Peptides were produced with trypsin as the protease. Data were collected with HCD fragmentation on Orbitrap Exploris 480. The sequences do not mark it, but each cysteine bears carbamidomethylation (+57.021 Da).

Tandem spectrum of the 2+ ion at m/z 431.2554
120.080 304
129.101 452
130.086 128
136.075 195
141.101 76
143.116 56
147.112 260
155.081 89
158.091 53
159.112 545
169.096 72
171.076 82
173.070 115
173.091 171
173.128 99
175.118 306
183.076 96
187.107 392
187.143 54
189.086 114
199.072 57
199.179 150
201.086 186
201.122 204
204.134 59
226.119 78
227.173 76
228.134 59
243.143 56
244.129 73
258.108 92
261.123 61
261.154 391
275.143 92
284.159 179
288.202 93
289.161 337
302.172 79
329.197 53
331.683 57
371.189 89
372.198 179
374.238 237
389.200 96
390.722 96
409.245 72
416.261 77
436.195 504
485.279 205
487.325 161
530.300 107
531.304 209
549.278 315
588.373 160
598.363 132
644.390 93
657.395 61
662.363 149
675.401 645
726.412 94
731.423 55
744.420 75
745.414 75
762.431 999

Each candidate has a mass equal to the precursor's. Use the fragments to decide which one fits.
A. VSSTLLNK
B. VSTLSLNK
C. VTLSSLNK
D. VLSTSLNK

Selected: A, VSSTLLNK. b and y ions with a match: 8 for A, 6 for B, 5 for C and 4 for D.

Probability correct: 99%
Annotated peaks:
  147.112 y1 +K
  261.154 y2 +N
  374.238 y3 +L
  487.325 y4 +L
  588.373 y5 +T
  675.401 y6 +S
  762.431 y7 +S
  187.107 b2 +VS
  129.101 y1-H2O
  130.086 y1-NH3
  243.143 y2-H2O
  244.129 y2-NH3
  657.395 y6-H2O
  329.197 y6-H2O(2+)
  744.420 y7-H2O
  169.096 b2-H2O
  159.112 a2
  284.159 internal STL-H2O
  302.172 internal STL
  389.200 internal SSTL